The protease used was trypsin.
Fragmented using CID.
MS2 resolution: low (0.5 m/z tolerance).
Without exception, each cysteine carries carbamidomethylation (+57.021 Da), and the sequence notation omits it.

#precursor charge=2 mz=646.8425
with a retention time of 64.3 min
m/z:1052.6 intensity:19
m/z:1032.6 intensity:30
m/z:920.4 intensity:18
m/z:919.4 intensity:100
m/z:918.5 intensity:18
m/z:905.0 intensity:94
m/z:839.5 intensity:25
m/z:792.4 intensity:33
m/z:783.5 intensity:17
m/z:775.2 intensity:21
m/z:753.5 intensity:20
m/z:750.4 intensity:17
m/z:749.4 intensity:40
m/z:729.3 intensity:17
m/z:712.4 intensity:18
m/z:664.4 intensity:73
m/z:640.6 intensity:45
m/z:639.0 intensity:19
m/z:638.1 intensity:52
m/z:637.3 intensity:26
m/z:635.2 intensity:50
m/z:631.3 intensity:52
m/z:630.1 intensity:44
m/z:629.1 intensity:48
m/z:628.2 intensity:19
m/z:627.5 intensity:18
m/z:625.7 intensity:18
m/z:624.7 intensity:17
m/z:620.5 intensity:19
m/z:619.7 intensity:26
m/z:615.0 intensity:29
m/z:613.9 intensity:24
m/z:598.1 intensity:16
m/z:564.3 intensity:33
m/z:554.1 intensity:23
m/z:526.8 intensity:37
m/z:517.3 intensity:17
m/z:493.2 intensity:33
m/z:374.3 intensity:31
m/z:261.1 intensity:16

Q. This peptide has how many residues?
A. Its length is 13 residues.

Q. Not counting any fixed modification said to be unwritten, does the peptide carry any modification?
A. Yes. What should be reported: oxidation on M1.

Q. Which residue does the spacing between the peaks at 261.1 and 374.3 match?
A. A difference of 113.2 is observed; it matches leucine or isoleucine (L/I), residue mass 113.1.

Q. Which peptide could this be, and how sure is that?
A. M[Oxidation]LLGLNAAGFGGR, 99%

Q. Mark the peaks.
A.
- b2, 261.1
- b3, 374.3
- y5, 493.2
- y6, 564.3
- y7, 635.2
- p-H2O^2+, 638.1
- b7-NH3, 712.4
- b7, 729.3
- y8, 749.4
- y8 isotope, 750.4
- y10, 919.4
- y10 isotope, 920.4
- y11, 1032.6

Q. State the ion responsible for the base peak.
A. m/z 919.4 is identified as y10, representing the last 10 residues (GLNAAGFGGR), charge 1+.

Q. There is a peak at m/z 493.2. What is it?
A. Assignment for m/z 493.2: y5, i.e. the last 5 residues (GFGGR), charge 1+.

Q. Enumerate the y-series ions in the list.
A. y5, y6, y7, y8, y10 and y11.